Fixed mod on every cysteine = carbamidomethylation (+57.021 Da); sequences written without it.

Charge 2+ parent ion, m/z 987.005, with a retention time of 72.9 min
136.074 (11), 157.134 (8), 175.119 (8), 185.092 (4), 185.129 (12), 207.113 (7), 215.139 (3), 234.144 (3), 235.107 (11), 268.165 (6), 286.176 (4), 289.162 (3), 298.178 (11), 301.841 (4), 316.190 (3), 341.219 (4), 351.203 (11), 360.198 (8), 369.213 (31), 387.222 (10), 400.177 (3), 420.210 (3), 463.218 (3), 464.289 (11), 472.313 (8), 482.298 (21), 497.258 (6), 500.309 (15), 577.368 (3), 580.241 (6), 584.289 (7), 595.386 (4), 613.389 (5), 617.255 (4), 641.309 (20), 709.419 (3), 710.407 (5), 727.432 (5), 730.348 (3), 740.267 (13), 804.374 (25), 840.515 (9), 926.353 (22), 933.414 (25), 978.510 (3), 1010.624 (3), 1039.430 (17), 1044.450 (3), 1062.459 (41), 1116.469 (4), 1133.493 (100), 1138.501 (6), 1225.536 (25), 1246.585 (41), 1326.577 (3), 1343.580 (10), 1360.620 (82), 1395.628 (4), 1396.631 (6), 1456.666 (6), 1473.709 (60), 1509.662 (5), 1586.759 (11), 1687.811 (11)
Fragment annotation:
- 175.119: y1 +R
- 289.162: y2 +N
- 360.198: y3 +A
- 497.258: y4 +H
- 584.289: y5 +S
- 641.309: y6 +G
- 804.374: y7 +Y
- 933.414: y8 +E
- 1062.459: y9 +E
- 1133.493: y10 +A
- 1246.585: y11 +L
- 1360.620: y12 +N
- 1473.709: y13 +L
- 185.129: b2 +AI
- 286.176: b3 +T
- 387.222: b4 +T
- 500.309: b5 +L
- 613.389: b6 +L
- 727.432: b7 +N
- 840.515: b8 +L
- 1044.450: y9-H2O
- 1116.469: y10-NH3
- 1456.666: y13-NH3
- 268.165: b3-H2O
- 369.213: b4-H2O
- 482.298: b5-H2O
- 595.386: b6-H2O
- 709.419: b7-H2O
- 710.407: b7-NH3
- 157.134: a2
- 472.313: a5
- 215.139: int(IT)
- 341.219: int(LLN)
- 136.074: imm(Y)
Peptide call: AITTLLNLAEEYGSHANR
Probability correct: 99%
Mods: none; Monoisotopic mass: 1972.0014 Da; Explained intensity: 72%; Bond coverage: 16 of 17; Species: Sordaria macrospora; Precursor neutral mass: 1971.995 Da; Order not shown by the fragments: A1-I2
Probably mixed in: YALDNGISVIWCCGESK, 2+, precursor 986.45. Ions: y2 234.144, b2 235.107, y4 420.210, b4 463.218, y5 580.241, y6 740.267, y7 926.353, y8 1039.430, y9 1138.501, y10 1225.536, y12 1395.628

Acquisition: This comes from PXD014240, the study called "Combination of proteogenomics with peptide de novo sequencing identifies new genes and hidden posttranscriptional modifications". The sample under study is from Sordaria macrospora. The proteins were cleaved with trypsin.